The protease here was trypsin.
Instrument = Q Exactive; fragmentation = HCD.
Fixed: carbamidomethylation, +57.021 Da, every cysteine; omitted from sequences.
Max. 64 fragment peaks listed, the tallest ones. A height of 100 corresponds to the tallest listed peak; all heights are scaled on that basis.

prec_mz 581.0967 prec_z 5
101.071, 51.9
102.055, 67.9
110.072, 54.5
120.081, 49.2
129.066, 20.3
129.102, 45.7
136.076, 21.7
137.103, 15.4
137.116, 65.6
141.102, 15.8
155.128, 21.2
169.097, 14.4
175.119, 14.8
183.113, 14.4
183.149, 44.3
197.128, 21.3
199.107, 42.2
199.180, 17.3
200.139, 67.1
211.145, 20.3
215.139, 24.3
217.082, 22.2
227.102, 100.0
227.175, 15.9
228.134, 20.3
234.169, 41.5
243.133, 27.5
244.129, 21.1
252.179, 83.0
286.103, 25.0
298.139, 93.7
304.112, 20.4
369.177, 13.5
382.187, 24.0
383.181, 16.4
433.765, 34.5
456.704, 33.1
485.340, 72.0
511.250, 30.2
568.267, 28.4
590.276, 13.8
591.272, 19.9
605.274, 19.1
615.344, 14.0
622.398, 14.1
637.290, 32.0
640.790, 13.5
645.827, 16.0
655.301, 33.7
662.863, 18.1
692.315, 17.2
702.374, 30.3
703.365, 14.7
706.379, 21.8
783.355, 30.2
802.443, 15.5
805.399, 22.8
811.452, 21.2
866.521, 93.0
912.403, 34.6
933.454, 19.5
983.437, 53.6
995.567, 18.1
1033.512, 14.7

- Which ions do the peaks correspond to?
  155.128  y1
252.179  y2
485.340  y4
622.398  y5
866.521  y7
433.765  y7++
995.567  y8
662.863  y11++
706.379  y12++
811.452  y14++
511.250  b4
568.267  b5
655.301  b6
783.355  b7
912.403  b8
456.704  b8++
983.437  b9
605.274  b11++
640.790  b12++
137.116  y1-H2O
234.169  y2-H2O
802.443  y14-H2O++
637.290  b6-H2O
383.181  b7-H2O++
141.102  internal-AP-CO
169.097  internal-AP
183.149  internal-PL-CO
199.107  internal-PE-CO
211.145  internal-PL
215.139  internal-EL-CO
217.082  internal-SE
227.102  internal-PE
243.133  internal-EL
286.103  internal-SSE-H2O
298.139  internal-EAP
304.112  internal-SSE
369.177  internal-APEA
382.187  internal-PFH
615.344  internal-PFHPK(+8)
101.071  imm. Q
102.055  imm. E
110.072  imm. H
120.081  imm. F

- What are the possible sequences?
  TR(+10)QDGSQEAPEAPLSSELEPFHPK(+8)PK(+8)
Chance of being right: 0.99
Could also be: none in contention

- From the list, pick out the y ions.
  y1, y2, y4, y5, y7, y8, y11, y12 and y14.

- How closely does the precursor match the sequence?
  The expected m/z is 581.0976, making the error -1.5 ppm.